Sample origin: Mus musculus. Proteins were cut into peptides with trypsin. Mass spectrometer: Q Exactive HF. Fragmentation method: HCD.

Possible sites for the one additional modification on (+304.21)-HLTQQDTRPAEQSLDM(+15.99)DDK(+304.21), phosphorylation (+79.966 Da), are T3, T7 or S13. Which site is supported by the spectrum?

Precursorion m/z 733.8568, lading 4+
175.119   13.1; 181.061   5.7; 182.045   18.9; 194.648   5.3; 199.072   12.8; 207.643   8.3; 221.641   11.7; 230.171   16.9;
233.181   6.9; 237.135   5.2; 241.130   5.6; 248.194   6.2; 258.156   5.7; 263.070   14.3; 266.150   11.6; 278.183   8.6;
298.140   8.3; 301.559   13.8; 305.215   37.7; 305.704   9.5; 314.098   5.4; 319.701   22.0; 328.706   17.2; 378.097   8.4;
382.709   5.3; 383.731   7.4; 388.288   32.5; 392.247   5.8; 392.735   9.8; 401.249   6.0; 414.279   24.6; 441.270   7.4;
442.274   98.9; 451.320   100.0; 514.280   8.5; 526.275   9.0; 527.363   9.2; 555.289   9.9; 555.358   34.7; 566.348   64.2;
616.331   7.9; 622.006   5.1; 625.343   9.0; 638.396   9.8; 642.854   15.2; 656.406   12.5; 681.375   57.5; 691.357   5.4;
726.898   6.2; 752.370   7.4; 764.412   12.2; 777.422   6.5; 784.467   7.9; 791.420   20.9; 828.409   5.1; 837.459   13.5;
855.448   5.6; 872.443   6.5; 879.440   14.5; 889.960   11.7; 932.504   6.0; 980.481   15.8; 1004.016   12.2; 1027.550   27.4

The modification is on S13: (+304.21)-HLTQQDTRPAEQS(+79.97)LDM(+15.99)DDK(+304.21). A fit to b8^2 at 642.854, b10^2 at 726.898 and b11^2 at 791.420 is obtained with S13 and not with T7. Placement on S13 fits b3^2 at 328.706, b11^2 at 791.420 and b6 at 1027.550; placement on T3 does not.

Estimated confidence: 99%
Interpreted peaks: 221.64 b1^2, 258.16 TR internal, 263.07 DM(+15.99) internal, 278.18 b2^2, 298.14 PAE internal, 305.22 intact tag, 319.70 b3-H2O^2, 328.71 b3^2, 378.10 DM(+15.99)D internal, 383.73 b4-H2O^2, 392.74 b4^2, 414.28 a1, 442.27 b1, 451.32 y1, 514.28 b6^2, 527.36 a2, 555.36 b2, 566.35 y2, 638.40 b3-H2O, 642.85 b8^2, 656.41 b3, 681.38 y3, 726.90 b10^2, 764.41 y4-CH4SO, 784.47 b4, 791.42 b11^2, 828.41 y4, 855.45 b12^2, 879.44 y5-CH4SO, 889.96 b13-H3PO4^2, 1004.02 b15-H3PO4^2, 1027.55 b6